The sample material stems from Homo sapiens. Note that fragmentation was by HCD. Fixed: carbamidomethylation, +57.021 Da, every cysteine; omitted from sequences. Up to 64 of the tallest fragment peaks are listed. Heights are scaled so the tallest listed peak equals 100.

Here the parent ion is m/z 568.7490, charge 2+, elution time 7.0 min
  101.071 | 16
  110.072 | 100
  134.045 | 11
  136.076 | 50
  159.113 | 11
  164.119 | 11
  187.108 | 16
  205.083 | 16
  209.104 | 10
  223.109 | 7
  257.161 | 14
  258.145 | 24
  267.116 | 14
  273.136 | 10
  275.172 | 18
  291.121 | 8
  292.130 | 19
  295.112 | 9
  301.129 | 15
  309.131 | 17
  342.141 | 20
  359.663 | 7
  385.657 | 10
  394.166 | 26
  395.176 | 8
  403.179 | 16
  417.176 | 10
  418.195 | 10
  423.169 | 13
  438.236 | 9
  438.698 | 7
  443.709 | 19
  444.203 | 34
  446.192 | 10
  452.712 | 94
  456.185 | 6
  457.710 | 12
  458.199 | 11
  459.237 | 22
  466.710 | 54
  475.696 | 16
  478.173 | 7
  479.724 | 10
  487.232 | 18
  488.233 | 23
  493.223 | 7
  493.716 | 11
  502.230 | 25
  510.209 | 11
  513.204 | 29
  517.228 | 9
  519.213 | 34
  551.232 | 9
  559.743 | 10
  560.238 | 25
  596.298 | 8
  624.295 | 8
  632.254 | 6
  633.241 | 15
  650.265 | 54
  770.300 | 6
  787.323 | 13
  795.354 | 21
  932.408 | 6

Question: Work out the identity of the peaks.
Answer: y1+ at 134.05; y2+ at 205.08; y3+ at 342.14; y4+ at 456.19; y5+ at 513.20; y6+ at 650.27; y7+ at 787.32; y7++ at 394.17; y8++ at 475.70; y9++ at 519.21; b2+ at 187.11; b4+ at 487.23; b5+ at 624.30; b7+ at 795.35; b8+ at 932.41; b8++ at 466.71; b9++ at 502.23; y6-H2O+ at 632.25; y6-NH3+ at 633.24; y7-NH3+ at 770.30; y7-NH3++ at 385.66; y9-H2O++ at 510.21; b8-H2O++ at 457.71; b8-NH3++ at 458.20; b9-H2O++ at 493.22; b9-NH3++ at 493.72; a2+ at 159.11; a4+ at 459.24; a5+ at 596.30; p-H2O++ at 559.74; p-NH3++ at 560.24; int HA at 209.10; int YH-CO at 273.14; int YH at 301.13; int HGN at 309.13; int HHGN at 446.19; Imm-H at 110.07; Imm-Y at 136.08

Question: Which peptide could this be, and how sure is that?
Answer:
1. VSYHHGNHAD | confident

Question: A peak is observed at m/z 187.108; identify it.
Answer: The ion b2+ accounts for m/z 187.108: the first 2 residues (VS), charge 1+.

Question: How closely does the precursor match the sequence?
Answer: Compared with the calculated m/z (568.7470), the error amounts to +3.5 ppm.

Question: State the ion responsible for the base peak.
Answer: Assignment for m/z 110.072: Imm-H, i.e. the immonium ion of histidine.